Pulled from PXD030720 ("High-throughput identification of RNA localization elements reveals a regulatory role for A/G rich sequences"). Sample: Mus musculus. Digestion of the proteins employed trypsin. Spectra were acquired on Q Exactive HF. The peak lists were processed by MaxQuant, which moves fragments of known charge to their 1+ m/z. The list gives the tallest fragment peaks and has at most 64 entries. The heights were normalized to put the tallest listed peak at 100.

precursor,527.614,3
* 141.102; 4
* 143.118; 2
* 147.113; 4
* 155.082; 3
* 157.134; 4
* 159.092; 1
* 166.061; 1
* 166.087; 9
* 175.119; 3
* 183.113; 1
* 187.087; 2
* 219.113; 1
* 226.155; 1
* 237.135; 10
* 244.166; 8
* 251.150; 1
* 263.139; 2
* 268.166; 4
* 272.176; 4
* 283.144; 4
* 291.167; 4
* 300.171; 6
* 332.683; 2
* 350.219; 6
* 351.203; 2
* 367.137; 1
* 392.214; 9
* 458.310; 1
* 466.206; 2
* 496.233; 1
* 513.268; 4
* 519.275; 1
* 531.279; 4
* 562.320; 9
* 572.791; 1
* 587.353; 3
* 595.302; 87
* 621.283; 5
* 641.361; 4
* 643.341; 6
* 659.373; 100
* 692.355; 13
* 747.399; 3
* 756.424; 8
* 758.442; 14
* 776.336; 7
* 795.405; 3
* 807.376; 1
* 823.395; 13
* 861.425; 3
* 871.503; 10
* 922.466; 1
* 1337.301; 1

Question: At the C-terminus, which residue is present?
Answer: Lysine, K.

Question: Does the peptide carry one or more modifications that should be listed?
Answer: No reportable modification.

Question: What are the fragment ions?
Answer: [(147.113, "y1 +K"), (291.167, "y3 +GS"), (392.214, "y4 +T"), (562.320, "y6 +GL"), (659.373, "y7 +P"), (758.442, "y8 +V"), (237.135, "b2 +VH"), (350.219, "b3 +L"), (595.302, "b5 +MN"), (692.355, "b6 +P"), (823.395, "b7 +M"), (922.466, "b8 +V"), (641.361, "y7-18"), (795.405, "a7"), (155.082, "int. PG"), (251.150, "int. HL"), (268.166, "int. PGL"), (496.233, "int. HLMN"), (513.268, "int. PGLTGS")]

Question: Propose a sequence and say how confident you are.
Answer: VHLMNPMVPGLTGSK
Assignment confidence: 0.99

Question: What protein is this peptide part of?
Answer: Tyrosine--tRNA ligase, cytoplasmic (Yars1, Q91WQ3), residues 208 to 222.

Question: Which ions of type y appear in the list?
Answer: y1, y3, y4, y6, y7 and y8.